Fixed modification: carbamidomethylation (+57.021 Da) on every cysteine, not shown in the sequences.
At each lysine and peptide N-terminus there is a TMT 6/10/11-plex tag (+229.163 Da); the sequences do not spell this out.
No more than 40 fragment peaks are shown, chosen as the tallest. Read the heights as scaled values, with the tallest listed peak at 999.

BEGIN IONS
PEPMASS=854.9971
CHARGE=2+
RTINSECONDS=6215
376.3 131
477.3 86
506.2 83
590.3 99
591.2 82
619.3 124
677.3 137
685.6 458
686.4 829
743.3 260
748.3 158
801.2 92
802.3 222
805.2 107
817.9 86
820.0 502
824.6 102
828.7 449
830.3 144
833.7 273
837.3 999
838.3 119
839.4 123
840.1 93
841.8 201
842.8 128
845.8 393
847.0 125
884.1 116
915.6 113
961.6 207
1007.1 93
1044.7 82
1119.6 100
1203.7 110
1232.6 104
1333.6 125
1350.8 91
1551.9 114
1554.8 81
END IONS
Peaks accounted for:
376.3	y1
477.3	y2
590.3	y3
961.6	y7
1203.7	y9
1350.8	y10
506.2	b2
619.3	b3
748.3	b4
805.2	b5
1119.6	b8
1232.6	b9
1333.6	b10
686.4	y4-NH3
845.8	precursor-H2O++
Match: EFLEGSNLITK 99%
Chemical formula: C72[13C]8H131N15[15N]2O23
Calculated mass: 1707.9813 Da
Precursor error: -1.0 ppm
Intensity explained: 35%
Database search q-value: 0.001
Measured neutral mass: 1707.980 Da

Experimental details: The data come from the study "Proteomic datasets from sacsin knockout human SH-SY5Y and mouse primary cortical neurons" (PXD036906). The sample material stems from Mus musculus. Cleaved with trypsin. Fragmentation was done with CID. Expect fragment mass errors of up to 0.5 m/z.